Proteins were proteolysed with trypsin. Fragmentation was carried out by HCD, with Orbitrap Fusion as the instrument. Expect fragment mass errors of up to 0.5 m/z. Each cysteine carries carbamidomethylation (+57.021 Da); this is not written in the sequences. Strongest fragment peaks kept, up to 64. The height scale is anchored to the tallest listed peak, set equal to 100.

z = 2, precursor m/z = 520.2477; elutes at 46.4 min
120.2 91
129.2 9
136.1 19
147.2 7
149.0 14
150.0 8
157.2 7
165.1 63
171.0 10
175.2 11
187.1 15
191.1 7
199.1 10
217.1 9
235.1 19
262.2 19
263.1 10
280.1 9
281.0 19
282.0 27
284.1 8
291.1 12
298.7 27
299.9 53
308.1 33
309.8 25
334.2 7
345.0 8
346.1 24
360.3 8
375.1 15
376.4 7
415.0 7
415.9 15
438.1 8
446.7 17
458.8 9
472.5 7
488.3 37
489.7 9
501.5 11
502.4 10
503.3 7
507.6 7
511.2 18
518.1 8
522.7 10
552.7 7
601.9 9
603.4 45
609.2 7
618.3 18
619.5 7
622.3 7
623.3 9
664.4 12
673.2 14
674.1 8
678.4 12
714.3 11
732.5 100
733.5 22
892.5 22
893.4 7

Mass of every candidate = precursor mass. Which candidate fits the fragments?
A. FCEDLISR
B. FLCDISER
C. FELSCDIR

FCEDLISR, choice A.

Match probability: 0.99
Fragment ions:
ion	m/z
y6	732.5
y5	603.4
y4	488.3
b2	308.1
y7	892.5
y6 isotope	733.5
y2	262.2
precursor-18^2+	511.2
y1	175.2
a2	280.1
y7 isotope	893.4
y1-18	157.2